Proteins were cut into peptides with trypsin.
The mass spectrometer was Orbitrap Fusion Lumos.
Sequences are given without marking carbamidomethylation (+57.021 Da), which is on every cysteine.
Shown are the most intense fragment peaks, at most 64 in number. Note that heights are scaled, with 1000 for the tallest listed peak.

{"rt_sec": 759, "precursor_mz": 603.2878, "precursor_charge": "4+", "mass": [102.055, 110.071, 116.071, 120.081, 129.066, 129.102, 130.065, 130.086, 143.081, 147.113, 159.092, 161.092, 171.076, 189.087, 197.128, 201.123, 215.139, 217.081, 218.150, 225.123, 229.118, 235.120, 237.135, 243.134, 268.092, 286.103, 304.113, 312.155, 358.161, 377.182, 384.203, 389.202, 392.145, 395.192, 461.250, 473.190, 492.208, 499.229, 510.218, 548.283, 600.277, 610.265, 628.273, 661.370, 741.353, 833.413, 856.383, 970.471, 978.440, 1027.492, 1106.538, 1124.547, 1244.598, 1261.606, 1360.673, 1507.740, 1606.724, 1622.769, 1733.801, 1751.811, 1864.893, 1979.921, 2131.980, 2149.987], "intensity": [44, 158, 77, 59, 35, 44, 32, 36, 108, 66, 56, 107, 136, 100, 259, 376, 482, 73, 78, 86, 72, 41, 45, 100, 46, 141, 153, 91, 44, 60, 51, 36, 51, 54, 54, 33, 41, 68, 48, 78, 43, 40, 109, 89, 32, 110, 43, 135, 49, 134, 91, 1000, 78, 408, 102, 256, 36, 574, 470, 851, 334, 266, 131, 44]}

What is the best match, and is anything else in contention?
1. ELSTDIEDFVHPGHGDLSGWAK - 0.99

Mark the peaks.
y1 +K = 147.113 | y2 +A = 218.150 | y4 +GW = 461.250 | y5 +S = 548.283 | y6 +L = 661.370 | y8 +GD = 833.413 | y9 +H = 970.471 | y10 +G = 1027.492 | y11 +P = 1124.547 | y12 +H = 1261.606 | y13 +V = 1360.673 | y14 +F = 1507.740 | y15 +D = 1622.769 | y16 +E = 1751.811 | y17 +I = 1864.893 | y18 +D = 1979.921 | b2 +EL = 243.134 | y1-18 = 129.102 | y1-17 = 130.086 | y2-17 = 201.123 | y11-18 = 1106.538 | y16-18 = 1733.801 | y20-18 = 2149.987 | b2-18 = 225.123 | b3-18 = 312.155 | a1 = 102.055 | a2 = 215.139 | int ST-28 = 161.092 | int ST-18 = 171.076 | int ST = 189.087 | int TD = 217.081 | int DI = 229.118 | int HP = 235.120 | int VH = 237.135 | int STD-18 = 286.103 | int STD = 304.113 | int DIE = 358.161 | int FVH = 384.203 | int EDF = 392.145 | int DIED = 473.190 | int DFVH = 499.229 | immonium H = 110.071 | immonium F = 120.081 | immonium W = 159.092

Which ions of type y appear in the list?
y1, y2, y4, y5, y6, y8, y9, y10, y11, y12, y13, y14, y15, y16, y17 and y18.